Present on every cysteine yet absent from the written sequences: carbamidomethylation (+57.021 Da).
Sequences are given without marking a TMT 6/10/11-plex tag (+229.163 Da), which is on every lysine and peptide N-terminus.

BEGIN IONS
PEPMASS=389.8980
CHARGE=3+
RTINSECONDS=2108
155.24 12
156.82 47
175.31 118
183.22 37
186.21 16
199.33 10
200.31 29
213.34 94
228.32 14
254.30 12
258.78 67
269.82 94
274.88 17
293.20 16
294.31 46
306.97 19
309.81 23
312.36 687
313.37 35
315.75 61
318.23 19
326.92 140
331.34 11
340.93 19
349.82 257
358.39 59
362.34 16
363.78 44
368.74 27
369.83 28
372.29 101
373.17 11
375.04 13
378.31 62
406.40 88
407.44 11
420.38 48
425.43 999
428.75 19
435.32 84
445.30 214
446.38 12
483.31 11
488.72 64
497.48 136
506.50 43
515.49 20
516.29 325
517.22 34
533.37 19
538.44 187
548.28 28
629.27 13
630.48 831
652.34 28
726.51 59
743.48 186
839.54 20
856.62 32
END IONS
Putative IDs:
  REVEIHR 0.80
Identified fragments:
175.31: y1
312.36: y2
156.82: y2^2+
425.43: y3
213.34: y3^2+
743.48: b4
372.29: b4^2+
856.62: b5
294.31: y2-H2O
726.51: b4-NH3
358.39: a1
497.48: b6^2+ or b2-H2O

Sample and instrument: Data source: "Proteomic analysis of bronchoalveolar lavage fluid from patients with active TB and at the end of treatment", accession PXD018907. The sample material stems from Homo sapiens. Sample conditions: material: bronchoalveolar lavage fluid supernatant; mixed groups: active TB pretreatment and end of treatment in one TMT set; extract: albumin and IgG depleted, C18 StageTip fractionated peptides; fraction: fraction 3. Proteins were proteolysed with trypsin. Mass spectrometer: Orbitrap Fusion Lumos. Fragmentation method: CID. Expect fragment mass errors of up to 0.5 m/z.